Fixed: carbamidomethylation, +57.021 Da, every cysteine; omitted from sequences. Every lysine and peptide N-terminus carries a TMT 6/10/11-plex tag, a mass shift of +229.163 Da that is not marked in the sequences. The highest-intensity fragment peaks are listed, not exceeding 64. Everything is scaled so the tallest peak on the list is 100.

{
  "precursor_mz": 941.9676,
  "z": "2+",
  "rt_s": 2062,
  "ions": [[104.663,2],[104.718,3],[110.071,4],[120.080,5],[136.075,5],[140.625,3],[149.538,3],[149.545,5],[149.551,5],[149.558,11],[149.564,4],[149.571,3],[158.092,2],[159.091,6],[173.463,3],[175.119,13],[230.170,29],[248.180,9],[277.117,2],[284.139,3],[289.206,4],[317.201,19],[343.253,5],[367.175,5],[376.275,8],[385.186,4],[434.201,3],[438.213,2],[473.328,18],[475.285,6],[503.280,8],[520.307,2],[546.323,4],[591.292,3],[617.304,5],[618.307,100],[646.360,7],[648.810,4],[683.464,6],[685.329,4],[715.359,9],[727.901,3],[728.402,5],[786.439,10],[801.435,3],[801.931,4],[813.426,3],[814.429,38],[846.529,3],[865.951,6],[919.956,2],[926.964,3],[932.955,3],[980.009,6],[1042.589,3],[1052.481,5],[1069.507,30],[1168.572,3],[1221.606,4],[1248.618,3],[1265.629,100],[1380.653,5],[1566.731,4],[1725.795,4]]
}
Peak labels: 120.080 [imm F], 136.075 [imm Y], 158.092 [y1-NH3], 159.091 [imm W], 175.119 [y1], 230.170 [whole tag], 277.117 [int FE], 284.139 [int PW], 289.206 [a1], 317.201 [b1], 367.175 [int PWT-H2O], 385.186 [int PWT], 434.201 [y3-NH3], 475.285 [a2], 503.280 [b2], 618.307 [b3], 685.329 [y5], 715.359 [b4], 814.429 [b5], 932.955 [parent-H2O++], 1052.481 [y8-NH3], 1069.507 [y8], 1168.572 [y9], 1265.629 [y10], 1380.653 [y11], 1566.731 [y12]
Call: SWDPVPWTAYFER
P(correct): 0.99
Modified residues: only the fixed ones
Chemical formula: C88[13C]4H124N19[15N]O23
Precursor error: -2.5 ppm
Share of listed intensity explained: 70%
Bond coverage: 7 of 12
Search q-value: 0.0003
From protein: Protein phosphatase methylesterase 1 (CTHT_0053880, G0SBK3)
Position in protein: 91-103
Order not fixed by the main ion series: P6-T8, A9-E12

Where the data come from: Sampled organism(s): Thermochaetoides thermophila. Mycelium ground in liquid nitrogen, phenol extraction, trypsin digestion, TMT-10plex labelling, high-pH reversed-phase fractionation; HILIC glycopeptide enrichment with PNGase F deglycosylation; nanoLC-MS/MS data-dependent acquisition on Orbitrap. Proteolysis: trypsin. Tandem mass spectra were obtained on Q Exactive Plus by means of HCD fragmentation.